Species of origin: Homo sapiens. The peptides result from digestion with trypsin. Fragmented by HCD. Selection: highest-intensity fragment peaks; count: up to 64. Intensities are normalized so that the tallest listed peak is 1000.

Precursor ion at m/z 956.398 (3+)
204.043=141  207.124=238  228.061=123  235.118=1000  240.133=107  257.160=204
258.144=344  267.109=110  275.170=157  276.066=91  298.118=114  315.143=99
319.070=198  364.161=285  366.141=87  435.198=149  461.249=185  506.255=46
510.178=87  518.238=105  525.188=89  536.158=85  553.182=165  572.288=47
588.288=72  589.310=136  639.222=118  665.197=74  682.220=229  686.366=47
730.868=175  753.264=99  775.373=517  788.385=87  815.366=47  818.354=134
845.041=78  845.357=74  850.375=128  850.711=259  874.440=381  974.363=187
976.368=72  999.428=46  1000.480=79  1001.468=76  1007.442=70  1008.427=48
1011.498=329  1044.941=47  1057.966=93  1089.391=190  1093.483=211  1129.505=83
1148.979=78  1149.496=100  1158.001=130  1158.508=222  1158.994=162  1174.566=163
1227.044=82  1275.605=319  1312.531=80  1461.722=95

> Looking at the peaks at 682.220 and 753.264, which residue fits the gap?
The gap amounts to 71.044; the matching residue is alanine (A) at residue mass 71.037.

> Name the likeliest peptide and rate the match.
[Carbamyl]-C[Carbamidomethyl]DPHEATC[Carbamidomethyl]YDDGKTYHVGEQWQK
Est. probability: 99%
Could also be: nothing close

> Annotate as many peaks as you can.
b1 = 204.043 | internal-PH-CO = 207.124 | internal-PH = 235.118 | y2-H2O = 257.160 | y2-NH3 = 258.144 | internal-HE = 267.109 | y2 = 275.170 | internal-QW = 315.143 | b2 = 319.070 | internal-PHE = 364.161 | internal-PHEA = 435.198 | y3 = 461.249 | y8(2+) = 506.255 | a4 = 525.188 | b4 = 553.182 | y4-NH3 = 572.288 | y4 = 589.310 | b5 = 682.220 | y12(2+) = 730.868 | b6 = 753.264 | y6 = 775.373 | y13(2+) = 788.385 | y21(3+) = 850.375 | y21(3+) 13C = 850.711 | y7 = 874.440 | y16(2+) = 1007.442 | y8 = 1011.498 | y17(2+) = 1057.966 | y18(2+) = 1093.483 | y19-NH3(2+) = 1149.496 | y19(2+) = 1158.001 | y19(2+) 13C = 1158.508 | y9 = 1174.566 | y10 = 1275.605